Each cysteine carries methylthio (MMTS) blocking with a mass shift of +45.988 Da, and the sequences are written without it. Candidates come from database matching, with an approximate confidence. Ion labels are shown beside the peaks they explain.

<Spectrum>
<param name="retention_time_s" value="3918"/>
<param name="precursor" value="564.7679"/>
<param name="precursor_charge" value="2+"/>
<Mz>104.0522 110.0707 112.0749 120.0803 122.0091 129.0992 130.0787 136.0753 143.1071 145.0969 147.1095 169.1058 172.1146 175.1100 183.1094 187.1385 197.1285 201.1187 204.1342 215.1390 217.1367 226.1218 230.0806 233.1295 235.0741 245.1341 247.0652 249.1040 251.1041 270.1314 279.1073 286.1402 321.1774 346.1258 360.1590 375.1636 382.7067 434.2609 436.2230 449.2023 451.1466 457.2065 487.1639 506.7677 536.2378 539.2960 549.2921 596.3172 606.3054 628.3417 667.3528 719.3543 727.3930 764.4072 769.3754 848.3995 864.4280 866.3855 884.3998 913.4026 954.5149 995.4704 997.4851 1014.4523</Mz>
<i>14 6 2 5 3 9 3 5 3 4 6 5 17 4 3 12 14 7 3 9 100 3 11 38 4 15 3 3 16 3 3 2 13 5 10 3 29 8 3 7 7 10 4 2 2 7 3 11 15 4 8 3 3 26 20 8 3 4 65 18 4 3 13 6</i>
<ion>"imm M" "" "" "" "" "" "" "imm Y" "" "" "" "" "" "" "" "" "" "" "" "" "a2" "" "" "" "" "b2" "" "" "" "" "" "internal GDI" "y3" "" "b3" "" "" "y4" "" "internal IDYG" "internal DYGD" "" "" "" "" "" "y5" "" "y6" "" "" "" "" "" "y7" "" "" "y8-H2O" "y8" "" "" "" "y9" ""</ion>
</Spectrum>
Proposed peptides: {"MIDYGDISSK": "firm, 99%"}
PTMs: none
Bonds covered: 7 of 9
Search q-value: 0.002
Source protein: Glyco_trans_2-like domain-containing protein (HPBE_LOCUS19325, A0A183GB74)
Residues: 330-339
Measured neutral mass: 1127.521 Da
Order not fixed by the main ion series: S8-K10

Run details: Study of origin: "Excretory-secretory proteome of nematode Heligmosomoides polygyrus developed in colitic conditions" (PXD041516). Sample source (organism): Heligmosomoides polygyrus bakeri. Proteins were cut into peptides with trypsin. Note that the instrument was LTQ Orbitrap Elite.